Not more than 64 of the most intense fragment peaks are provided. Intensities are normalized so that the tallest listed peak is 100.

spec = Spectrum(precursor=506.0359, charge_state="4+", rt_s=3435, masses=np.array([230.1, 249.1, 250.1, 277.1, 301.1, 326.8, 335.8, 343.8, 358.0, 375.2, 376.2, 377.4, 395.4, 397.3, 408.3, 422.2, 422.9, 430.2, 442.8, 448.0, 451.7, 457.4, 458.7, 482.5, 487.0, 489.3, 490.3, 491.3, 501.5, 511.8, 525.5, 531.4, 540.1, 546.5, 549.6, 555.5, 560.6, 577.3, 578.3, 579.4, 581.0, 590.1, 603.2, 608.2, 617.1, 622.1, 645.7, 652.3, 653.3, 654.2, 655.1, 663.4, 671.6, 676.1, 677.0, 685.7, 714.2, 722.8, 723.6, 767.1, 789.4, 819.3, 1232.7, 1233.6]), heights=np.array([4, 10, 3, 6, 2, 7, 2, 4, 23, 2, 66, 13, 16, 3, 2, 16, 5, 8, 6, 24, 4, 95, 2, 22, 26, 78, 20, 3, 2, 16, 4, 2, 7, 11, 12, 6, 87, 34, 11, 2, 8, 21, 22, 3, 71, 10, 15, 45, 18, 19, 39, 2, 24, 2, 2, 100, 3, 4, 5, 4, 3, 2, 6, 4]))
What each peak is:
376.2 → y1
489.3 → y2
652.3 → y3
326.8 → y3++
789.4 → y4
395.4 → y4++
451.7 → y5++
590.1 → y7++
654.2 → y8++
722.8 → y9++
482.5 → y9+++
430.2 → b2
577.3 → b3
358.0 → b4++
422.2 → b5++
487.0 → b6++
560.6 → b7++
1232.7 → b8
617.1 → b8++
685.7 → b9++
457.4 → b9+++
767.1 → b10++
511.8 → b10+++
581.0 → y7-H2O++
377.4 → y1 isotope
490.3 → y2 isotope
578.3 → b3 isotope
653.3 → y3 isotope
1233.6 → b8 isotope
Call: (+229.16)-TVFHEEFIHYLK(+229.16), 99%
Modifications: a TMT 6/10/11-plex tag on the N-terminus and a TMT 6/10/11-plex tag on K12; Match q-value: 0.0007; Order not fixed by the main ion series: T1-V2

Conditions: The sample material stems from Homo sapiens. Conditions of this sample: material: nuclear lysate; extract: streptavidin enrichment of biotin-tagged chromatin proteins. The peptides come from proteins digested with trypsin. How were the spectra acquired? On LTQ Orbitrap, using CID. Fragment tolerance: 0.5 m/z.